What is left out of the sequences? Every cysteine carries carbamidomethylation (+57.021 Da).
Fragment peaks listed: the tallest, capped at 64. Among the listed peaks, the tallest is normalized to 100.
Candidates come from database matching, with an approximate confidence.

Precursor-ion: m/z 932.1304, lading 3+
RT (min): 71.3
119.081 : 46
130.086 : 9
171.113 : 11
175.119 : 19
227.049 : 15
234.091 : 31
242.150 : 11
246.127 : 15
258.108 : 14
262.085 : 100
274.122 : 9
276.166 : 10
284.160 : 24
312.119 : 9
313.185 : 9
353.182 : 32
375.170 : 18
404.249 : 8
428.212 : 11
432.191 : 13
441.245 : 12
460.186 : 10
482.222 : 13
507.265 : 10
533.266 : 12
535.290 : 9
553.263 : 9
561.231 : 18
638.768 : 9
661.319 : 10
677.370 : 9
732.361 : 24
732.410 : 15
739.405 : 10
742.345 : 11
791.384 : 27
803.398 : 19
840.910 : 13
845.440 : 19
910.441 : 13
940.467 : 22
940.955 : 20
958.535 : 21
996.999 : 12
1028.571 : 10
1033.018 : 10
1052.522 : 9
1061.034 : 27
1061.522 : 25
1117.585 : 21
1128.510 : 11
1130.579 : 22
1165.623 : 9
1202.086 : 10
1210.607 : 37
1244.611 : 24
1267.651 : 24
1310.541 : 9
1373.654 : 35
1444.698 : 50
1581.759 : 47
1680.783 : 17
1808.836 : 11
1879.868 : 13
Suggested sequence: TCLGELGAIAQVHAENGDIIAQEQTR
Certainty: high, 99%
Other candidates: -
Precursor mass error: -0.8 ppm | Intensity explained: 62% | Backbone bonds with an ion: 20 of 25 | Source protein: Dihydropyrimidinase-related protein 3 (DPYSL3, Q14195) | Protein's organism: Homo sapiens | Measured neutral mass: 2793.369 Da | Order taken from the database: T1-C2, G7-A8, A10-Q11, G17-D18, E23-Q24
Peak labels:
119.081 : 46 <none>
130.086 : 9 <none>
171.113 : 11 <internal-LG>
175.119 : 19 <y1>
227.049 : 15 <none>
234.091 : 31 <a2>
242.150 : 11 <internal-LGA>
246.127 : 15 <internal-CL-28>
258.108 : 14 <internal-QE>
262.085 : 100 <b2>
274.122 : 9 <internal-CL>
276.166 : 10 <y2>
284.160 : 24 <none>
312.119 : 9 <none>
313.185 : 9 <internal-IAQ>
353.182 : 32 <none>
375.170 : 18 <b3>
404.249 : 8 <none>
428.212 : 11 <none>
432.191 : 13 <b4>
441.245 : 12 <none>
460.186 : 10 <internal-CLGE>
482.222 : 13 <none>
507.265 : 10 <none>
533.266 : 12 <y4>
535.290 : 9 <none>
553.263 : 9 <none>
561.231 : 18 <b5>
638.768 : 9 <none>
661.319 : 10 <y5>
677.370 : 9 <none>
732.361 : 24 <y6>
732.410 : 15 <none>
739.405 : 10 <none>
742.345 : 11 <none>
791.384 : 27 <y14^2+>
803.398 : 19 <none>
840.910 : 13 <y15^2+>
845.440 : 19 <y7>
910.441 : 13 <none>
940.467 : 22 <y17^2+>
940.955 : 20 <none>
958.535 : 21 <y8>
996.999 : 12 <y18^2+>
1028.571 : 10 <none>
1033.018 : 10 <none>
1052.522 : 9 <y20-17^2+>
1061.034 : 27 <y20^2+>
1061.522 : 25 <none>
1117.585 : 21 <y21^2+>
1128.510 : 11 <none>
1130.579 : 22 <y10>
1165.623 : 9 <none>
1202.086 : 10 <y23-17^2+>
1210.607 : 37 <y23^2+>
1244.611 : 24 <y11>
1267.651 : 24 <none>
1310.541 : 9 <none>
1373.654 : 35 <y12>
1444.698 : 50 <y13>
1581.759 : 47 <y14>
1680.783 : 17 <none>
1808.836 : 11 <none>
1879.868 : 13 <none>

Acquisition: In terms of species, the sample is from Homo sapiens. Sample conditions: clinical group: histologically normal; time: adult; material: retina; extract: basic reversed-phase peptide fractionation; method: basic reversed-phase fractionation, LTQ Orbitrap Elite; fraction: 11. Peptides were fragmented with HCD.